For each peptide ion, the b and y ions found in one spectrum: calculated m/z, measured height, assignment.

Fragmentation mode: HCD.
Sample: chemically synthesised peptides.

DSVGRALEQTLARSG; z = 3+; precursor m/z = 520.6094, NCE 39
163.071	8 <y2>
203.066	32 <b2>
252.150	3 <y5++>
319.172	16 <y3>
359.156	1 <b4>
390.210	100 <y4>
503.294	77 <y5>
515.257	14 <b5>
586.294	18 <b6>
601.336	5 <y11++>
604.341	81 <y6>
621.328	42 <b12++>
629.847	83 <y12++>
679.381	62 <y13++>
699.378	22 <b7>
722.897	4 <y14++>
732.400	31 <y7>
828.421	34 <b8>
861.442	14 <y8>
956.480	9 <b9>
974.527	4 <y9>
1045.564	7 <y10>
1057.527	2 <b10>
1241.648	2 <b12>

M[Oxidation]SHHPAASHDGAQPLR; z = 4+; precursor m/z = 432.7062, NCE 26
175.119	15 <y1>
193.132	12 <y3++>
339.145	10 <b6++>
363.151	20 <b10+++>
382.158	32 <b11+++>
385.256	100 <y3>
405.837	15 <b12+++>
407.211	62 <y12+++>
447.233	13 <y8++>
448.523	18 <b13+++>
498.583	14 <y14+++>
509.193	26 <b4>
513.314	20 <y4>
526.268	25 <y10++>
527.594	24 <y15+++>
561.786	13 <y11++>
584.352	16 <y5>
608.252	31 <b12++>
610.313	37 <y12++>
641.373	21 <y6>
672.281	15 <b13++>
756.400	17 <y7>

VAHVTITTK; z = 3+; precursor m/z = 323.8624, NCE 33
147.113	84 <y1>
171.113	5 <b2>
175.108	14 <y3++>
248.160	53 <y2>
308.172	100 <b3>
349.208	59 <y3>
400.237	22 <y7++>
407.240	14 <b4>
435.756	3 <y8++>
462.292	11 <y4>
508.288	12 <b5>
563.340	22 <y5>
662.408	26 <y6>
799.467	2 <y7>

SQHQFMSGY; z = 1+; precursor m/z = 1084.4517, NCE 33
182.081	3 <y1>
216.098	3 <b2>
239.103	1 <y2>
326.135	5 <y3>
353.157	79 <b3>
457.175	2 <y4>
481.215	100 <b4>
604.244	2 <y5>
628.284	68 <b5>
732.302	4 <y6>
759.324	23 <b6>
846.356	8 <b7>
869.361	26 <y7>
903.378	3 <b8>

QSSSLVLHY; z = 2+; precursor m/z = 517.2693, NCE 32
182.081	75 <y1>
216.098	10 <b2>
303.130	1 <b3>
319.140	100 <y2>
426.732	6 <b8++>
432.224	36 <y3>
531.293	44 <y4>
644.377	26 <y5>
731.409	15 <y6>
818.441	19 <y7>
852.457	5 <b8>
905.473	11 <y8>

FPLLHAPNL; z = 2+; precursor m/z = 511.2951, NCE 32
132.102	89 <y1>
245.128	40 <b2>
246.145	27 <y2>
340.200	15 <b6++>
343.198	84 <y3>
358.213	28 <b3>
414.235	38 <y4>
437.761	100 <y8++>
445.748	16 <b8++>
551.294	36 <y5>
608.355	45 <b5>
664.378	38 <y6>
679.393	80 <b6>
777.462	56 <y7>
874.515	27 <y8>
890.488	28 <b8>